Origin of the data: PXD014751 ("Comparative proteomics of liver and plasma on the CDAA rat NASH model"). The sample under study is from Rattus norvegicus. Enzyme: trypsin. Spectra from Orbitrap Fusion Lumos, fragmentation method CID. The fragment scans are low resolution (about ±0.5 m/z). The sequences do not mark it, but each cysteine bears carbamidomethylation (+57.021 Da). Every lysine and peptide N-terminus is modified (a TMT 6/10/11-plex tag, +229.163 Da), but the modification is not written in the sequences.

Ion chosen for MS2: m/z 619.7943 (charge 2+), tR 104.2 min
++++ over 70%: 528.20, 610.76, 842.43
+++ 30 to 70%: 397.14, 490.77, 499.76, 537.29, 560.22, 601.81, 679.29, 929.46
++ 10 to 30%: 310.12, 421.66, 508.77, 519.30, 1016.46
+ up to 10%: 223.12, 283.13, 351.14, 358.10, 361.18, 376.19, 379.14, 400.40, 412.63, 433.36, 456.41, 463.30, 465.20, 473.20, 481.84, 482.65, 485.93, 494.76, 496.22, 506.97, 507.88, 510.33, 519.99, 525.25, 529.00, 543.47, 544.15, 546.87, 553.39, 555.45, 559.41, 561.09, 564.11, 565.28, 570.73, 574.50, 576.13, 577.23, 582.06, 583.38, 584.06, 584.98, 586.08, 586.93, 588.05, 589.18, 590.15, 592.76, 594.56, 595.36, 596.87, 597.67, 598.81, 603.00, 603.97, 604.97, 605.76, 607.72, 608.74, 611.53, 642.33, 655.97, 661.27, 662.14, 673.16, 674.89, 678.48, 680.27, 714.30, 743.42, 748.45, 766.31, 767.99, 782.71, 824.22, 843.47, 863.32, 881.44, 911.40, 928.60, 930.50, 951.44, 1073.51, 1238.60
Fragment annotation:
- 223.12: y2
- 310.12: y3
- 397.14: y4
- 525.25: y5
- 679.29: y7
- 766.31: y8
- 881.44: y9
- 358.10: b1
- 473.20: b2
- 560.22: b3
- 714.30: b5
- 842.43: b6
- 929.46: b7
- 1016.46: b8
- 1073.51: b9
- 379.14: y4-H2O
- 661.27: y7-H2O
- 911.40: b7-H2O
- 610.76: parent-H2O^2+
- 561.09: b3 iso1
- 680.27: y7 iso1
- 843.47: b6 iso1
- 930.50: b7 iso1
What it could be:
- QDSPGQSSGF: 0.99
Mods: only the fixed ones | Chemical formula: C49[13C]4H80N13[15N]O20 | Theoretical neutral mass: 1237.5778 Da | Mass error: -3.0 ppm | Bond coverage: 8 of 9 | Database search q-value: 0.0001 | Protein: Cystathionine gamma-lyase (Cth, P18757) | Measured neutral mass: 1237.574 Da | Residues whose order the peaks leave open: P4-G5